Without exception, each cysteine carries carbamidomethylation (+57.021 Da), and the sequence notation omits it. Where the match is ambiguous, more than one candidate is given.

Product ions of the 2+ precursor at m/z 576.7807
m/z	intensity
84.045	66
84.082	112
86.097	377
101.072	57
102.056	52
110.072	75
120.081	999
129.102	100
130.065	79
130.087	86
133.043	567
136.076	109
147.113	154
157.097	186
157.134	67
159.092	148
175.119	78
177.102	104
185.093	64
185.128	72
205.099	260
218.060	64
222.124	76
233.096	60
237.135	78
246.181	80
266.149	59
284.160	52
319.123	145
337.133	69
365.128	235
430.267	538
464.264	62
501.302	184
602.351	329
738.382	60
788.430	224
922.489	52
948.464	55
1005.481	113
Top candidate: FGCWTAPSVK
Probability correct: 99%
Mods: only the fixed ones; Elemental formula: C53H77N13O14S; Precursor error: +3.0 ppm; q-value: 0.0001; Neutral mass: 1151.547 Da; Order not shown by the fragments: P7-S8
What each peak is: 120.08 -> F immonium, 133.04 -> C(cam) immonium, 430.27 -> y4, 602.35 -> y6, 205.10 -> b2, 365.13 -> b3, 788.43 -> y7, 157.10 -> int. PS-28, 501.30 -> y5, 147.11 -> y1, 159.09 -> W immonium, 1005.48 -> y9, 84.08 -> K-17 immonium, 177.10 -> a2, 129.10 -> y1-18, 130.09 -> y1-17, 246.18 -> y2, 337.13 -> a3, 185.09 -> int. PS, 218.06 -> int. GC, 266.15 -> int. PSV-18, 948.46 -> y8, 284.16 -> int. PSV

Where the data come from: The protease used was trypsin. Precursor fragmentation: HCD.